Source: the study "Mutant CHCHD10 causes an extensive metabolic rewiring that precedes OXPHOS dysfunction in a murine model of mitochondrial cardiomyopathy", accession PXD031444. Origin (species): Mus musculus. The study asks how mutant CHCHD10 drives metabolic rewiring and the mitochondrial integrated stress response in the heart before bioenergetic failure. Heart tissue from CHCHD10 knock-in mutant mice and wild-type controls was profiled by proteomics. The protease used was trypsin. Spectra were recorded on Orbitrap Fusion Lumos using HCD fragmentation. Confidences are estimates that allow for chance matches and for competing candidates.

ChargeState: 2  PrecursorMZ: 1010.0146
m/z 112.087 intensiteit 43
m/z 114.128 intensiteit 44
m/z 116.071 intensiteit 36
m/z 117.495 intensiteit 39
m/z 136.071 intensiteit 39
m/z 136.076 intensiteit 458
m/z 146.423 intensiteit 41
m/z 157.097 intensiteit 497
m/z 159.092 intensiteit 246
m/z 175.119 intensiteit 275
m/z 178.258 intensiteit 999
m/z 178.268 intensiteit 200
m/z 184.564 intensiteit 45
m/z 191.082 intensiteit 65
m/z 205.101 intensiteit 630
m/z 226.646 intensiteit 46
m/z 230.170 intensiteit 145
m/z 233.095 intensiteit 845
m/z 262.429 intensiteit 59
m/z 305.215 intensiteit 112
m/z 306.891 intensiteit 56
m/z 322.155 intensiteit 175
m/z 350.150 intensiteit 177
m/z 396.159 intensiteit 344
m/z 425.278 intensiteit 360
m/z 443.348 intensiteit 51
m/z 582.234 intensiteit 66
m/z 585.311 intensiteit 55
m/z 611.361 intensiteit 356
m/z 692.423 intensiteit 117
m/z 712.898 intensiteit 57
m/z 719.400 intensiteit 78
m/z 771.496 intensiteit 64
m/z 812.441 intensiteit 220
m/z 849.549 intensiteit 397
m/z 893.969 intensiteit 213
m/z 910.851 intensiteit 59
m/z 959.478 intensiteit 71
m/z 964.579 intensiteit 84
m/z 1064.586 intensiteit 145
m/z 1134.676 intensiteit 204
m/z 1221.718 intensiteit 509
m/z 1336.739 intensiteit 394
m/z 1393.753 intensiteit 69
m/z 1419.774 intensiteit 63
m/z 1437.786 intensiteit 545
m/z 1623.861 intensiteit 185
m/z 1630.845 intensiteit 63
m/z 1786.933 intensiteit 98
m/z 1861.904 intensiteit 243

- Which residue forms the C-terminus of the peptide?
  Arginine [R].

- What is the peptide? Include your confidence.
  TMYWTDSGLDK(tmtpro)IER 99%

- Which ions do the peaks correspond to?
  y(1) +R at 175.119, y(4) +K(tmtpro)IE at 849.549, y(5) +D at 964.579, y(7) +GL at 1134.676, y(8) +S at 1221.718, y(8)++ at 611.361, y(9) +D at 1336.739, y(10) +T at 1437.786, y(10)++ at 719.400, y(11) +W at 1623.861, y(11)++ at 812.441, y(12) +Y at 1786.933, y(12)++ at 893.969, b(2) +TM at 233.095, b(3) +Y at 396.159, b(4) +W at 582.234, y(10)-H2O at 1419.774, a(2) at 205.101, internal-YW-CO at 322.155, internal-YW at 350.150, imm R-NH3 at 112.087, imm Y at 136.076, imm W at 159.092, whole tag at 305.215

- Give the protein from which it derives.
  Nidogen-2 (Nid2, O88322), residues 1227 to 1240; number of other genes with the same peptide: 1.

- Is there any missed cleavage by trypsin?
  1 altogether: after K11.

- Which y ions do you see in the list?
  y1, y4, y5, y7, y8, y9, y10, y11 and y12.

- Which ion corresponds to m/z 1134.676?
  m/z: 1134.676 | Ion: y(7) | Description: the last 7 residues (GLDKIER), charge 1+